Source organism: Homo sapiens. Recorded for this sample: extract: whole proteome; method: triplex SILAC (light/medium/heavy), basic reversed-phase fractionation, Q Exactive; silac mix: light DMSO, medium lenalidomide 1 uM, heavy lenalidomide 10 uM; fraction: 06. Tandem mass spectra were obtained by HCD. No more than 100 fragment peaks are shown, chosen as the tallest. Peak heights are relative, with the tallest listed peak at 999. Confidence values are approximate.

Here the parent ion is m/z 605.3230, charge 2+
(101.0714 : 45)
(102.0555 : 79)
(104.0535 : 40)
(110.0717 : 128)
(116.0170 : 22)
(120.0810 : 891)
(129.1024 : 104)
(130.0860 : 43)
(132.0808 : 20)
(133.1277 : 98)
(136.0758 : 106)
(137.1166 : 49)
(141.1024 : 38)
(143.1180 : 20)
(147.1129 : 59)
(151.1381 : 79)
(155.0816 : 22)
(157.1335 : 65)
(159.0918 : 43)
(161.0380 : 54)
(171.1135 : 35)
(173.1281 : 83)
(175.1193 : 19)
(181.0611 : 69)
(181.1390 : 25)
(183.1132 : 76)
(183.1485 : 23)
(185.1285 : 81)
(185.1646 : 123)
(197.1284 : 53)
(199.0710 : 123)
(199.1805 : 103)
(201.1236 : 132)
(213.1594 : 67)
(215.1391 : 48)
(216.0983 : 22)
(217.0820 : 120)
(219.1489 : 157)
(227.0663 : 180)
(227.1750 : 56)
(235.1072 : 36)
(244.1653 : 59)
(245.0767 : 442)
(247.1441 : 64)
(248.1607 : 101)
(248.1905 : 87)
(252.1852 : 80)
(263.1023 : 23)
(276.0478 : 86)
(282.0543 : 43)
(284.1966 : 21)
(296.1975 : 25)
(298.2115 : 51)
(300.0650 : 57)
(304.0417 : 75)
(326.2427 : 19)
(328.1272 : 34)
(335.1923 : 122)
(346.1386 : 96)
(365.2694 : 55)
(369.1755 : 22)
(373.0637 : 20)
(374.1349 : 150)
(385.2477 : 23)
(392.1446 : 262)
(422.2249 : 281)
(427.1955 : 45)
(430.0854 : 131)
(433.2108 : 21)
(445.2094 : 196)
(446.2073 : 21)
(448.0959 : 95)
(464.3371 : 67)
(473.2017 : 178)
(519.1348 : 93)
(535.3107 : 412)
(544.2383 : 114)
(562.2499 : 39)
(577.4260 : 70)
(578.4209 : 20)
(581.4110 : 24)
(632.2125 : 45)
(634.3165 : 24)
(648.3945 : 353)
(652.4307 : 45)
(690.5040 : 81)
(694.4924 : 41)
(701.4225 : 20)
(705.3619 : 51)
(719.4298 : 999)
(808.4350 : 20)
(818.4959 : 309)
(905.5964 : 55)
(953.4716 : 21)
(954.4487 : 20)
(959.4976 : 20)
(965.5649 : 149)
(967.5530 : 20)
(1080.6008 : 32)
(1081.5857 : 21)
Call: EDFVAIISSTK (0.99)
Modifications: none
Elemental formula: C54H88N12O19
Theoretical neutral mass: 1208.6289 Da
Mass error: +2.1 ppm
Source protein: Pre-mRNA-processing factor 40 homolog A (PRPF40A, O75400)
Labelled peaks:
| m/z | ion |
|---|---|
| 102.0555 | a1 |
| 120.0810 | imm. F |
| 129.1024 | y1-18 |
| 130.0860 | y1-17 |
| 143.1180 | internal VA-28 |
| 147.1129 | y1 |
| 157.1335 | internal AI-28 |
| 171.1135 | internal VA |
| 173.1281 | internal IS-28 |
| 183.1132 | internal IS-18 |
| 185.1285 | internal AI |
| 199.1805 | internal II-28 |
| 201.1236 | internal IS |
| 217.0820 | a2 |
| 219.1489 | internal FV-28 |
| 227.0663 | b2-18 |
| 227.1750 | internal II |
| 235.1072 | internal DF-28 |
| 245.0767 | b2 |
| 247.1441 | internal FV |
| 248.1607 | y2 |
| 263.1023 | internal DF |
| 284.1966 | internal VAI |
| 298.2115 | internal AII |
| 335.1923 | y3 |
| 374.1349 | b3-18 |
| 385.2477 | internal AIIS |
| 392.1446 | b3 |
| 422.2249 | y4 |
| 433.2108 | internal DFVA |
| 473.2017 | b4-18 |
| 535.3107 | y5 |
| 544.2383 | b5-18 |
| 562.2499 | b5 |
| 648.3945 | y6 |
| 701.4225 | y7-18 |
| 719.4298 | y7 |
| 818.4959 | y8 |
| 965.5649 | y9 |
| 1080.6008 | y10 |